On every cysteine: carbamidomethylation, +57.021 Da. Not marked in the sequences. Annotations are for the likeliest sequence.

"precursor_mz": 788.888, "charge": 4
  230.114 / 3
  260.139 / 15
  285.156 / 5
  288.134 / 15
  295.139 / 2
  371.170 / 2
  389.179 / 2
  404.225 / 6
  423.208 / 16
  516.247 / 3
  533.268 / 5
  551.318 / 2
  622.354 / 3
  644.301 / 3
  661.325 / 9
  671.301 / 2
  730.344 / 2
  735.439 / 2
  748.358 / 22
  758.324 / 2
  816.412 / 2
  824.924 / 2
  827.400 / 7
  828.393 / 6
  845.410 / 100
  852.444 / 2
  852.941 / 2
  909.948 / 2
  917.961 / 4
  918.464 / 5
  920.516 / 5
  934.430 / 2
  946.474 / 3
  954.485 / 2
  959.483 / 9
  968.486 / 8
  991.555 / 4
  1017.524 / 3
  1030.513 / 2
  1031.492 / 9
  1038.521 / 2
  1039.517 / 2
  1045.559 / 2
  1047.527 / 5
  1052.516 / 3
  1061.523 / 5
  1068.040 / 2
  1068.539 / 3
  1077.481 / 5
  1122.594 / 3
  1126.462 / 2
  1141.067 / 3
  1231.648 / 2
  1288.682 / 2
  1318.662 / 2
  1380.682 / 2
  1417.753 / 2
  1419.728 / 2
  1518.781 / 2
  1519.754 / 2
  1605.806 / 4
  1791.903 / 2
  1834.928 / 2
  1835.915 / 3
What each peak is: 230.11 (TQ internal), 260.14 (a2), 288.13 (b2), 371.17 (b3-H2O), 389.18 (b3), 404.23 (y3), 423.21 (y7²⁺), 516.25 (y8²⁺), 533.27 (y4), 644.30 (y5-NH3), 661.33 (y5), 671.30 (PSQETQ internal), 730.34 (y6-H2O), 748.36 (y6), 827.40 (y7-H2O), 845.41 (y7), 852.44 (b14²⁺), 852.94 (b14²⁺+i), 917.96 (b15²⁺), 918.46 (b15²⁺+i), 959.48 (b16-H2O²⁺), 968.49 (b16²⁺), 1031.49 (y8), 1038.52 (y16²⁺), 1052.52 (b17-H2O²⁺), 1061.52 (b17²⁺), 1077.48 (b9), 1318.66 (y21²⁺), 1834.93 (b15)
Suggested sequence: TWTQSTEKDFRPLLMTWWPSQETQR
Match probability: 0.99
Formula: C142H210N38O42S | Intensity explained: 75% | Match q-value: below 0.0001 | Protein: Glucosyltransferase-I (gtfB, P08987) | Location: 257-281 | Neutral mass: 3151.523 Da | Order not shown by the fragments: T1-W2, S5-D9, F10-L14, T23-R25

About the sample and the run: Source organism: Streptococcus mutans serotype C. The sample: material: cytoplasmic membrane; medium: Terleckyj defined medium; genotype: srtA deletion. Proteolysis was carried out with trypsin. Instrument of acquisition: Q Exactive HF.